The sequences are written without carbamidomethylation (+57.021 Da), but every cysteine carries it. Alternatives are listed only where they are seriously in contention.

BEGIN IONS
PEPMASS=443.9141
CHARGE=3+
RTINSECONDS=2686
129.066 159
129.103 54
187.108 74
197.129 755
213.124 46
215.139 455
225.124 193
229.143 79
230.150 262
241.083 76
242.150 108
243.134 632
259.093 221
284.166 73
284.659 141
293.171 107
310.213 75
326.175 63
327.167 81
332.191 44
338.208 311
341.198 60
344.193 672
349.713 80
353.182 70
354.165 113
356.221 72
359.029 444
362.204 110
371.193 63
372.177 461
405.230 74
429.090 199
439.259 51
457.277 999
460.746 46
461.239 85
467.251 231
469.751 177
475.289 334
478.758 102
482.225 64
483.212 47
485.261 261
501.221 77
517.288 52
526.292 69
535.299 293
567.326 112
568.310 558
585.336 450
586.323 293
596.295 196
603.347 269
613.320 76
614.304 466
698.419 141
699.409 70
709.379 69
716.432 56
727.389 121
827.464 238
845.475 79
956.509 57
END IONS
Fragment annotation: y3 = 362.204 | y4 = 475.289 | y5 = 603.347 | y6 = 716.432 | y7 = 845.475 | b2 = 243.134 | b3 = 356.221 | b4 = 485.261 | b5 = 614.304 | b6 = 727.389 | y1-H2O = 129.103 | y2-H2O = 230.150 | y3-H2O = 344.193 | y4-H2O = 457.277 | y4-H2O^2+ = 229.143 | y5-H2O = 585.336 | y5-NH3 = 586.323 | y5-H2O^2+ = 293.171 | y6-H2O = 698.419 | y6-NH3 = 699.409 | y6-H2O^2+ = 349.713 | y7-H2O = 827.464 | y8-H2O = 956.509 | y8-H2O^2+ = 478.758 | y9-H2O^2+ = 535.299 | b2-H2O = 225.124 | b3-H2O = 338.208 | b4-H2O = 467.251 | b5-H2O = 596.295 | b6-H2O = 709.379 | a2 = 215.139 | int(EE-H2O) = 241.083 | int(LQ) = 242.150 | int(EE) = 259.093 | int(ELQ-H2O) = 353.182 | int(LEE-H2O) = 354.165 | int(ELQ) = 371.193 | int(LEE) = 372.177
Leading candidate: EILEELQLNTK
ID confidence: very strong, 99%
Mods: none
Formula: C58H100N14O21
Error: +1.3 ppm
Share of listed intensity explained: 71%
Backbone bonds with an ion: 7 of 10
Source protein: Recoverin (RCVRN, P35243)
Residues: 12-22
Neutral mass: 1328.720 Da
Order not shown by the fragments: E1-I2, N9-K11

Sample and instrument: The sample was taken from Homo sapiens. The digestion used trypsin. Precursor fragmentation: HCD.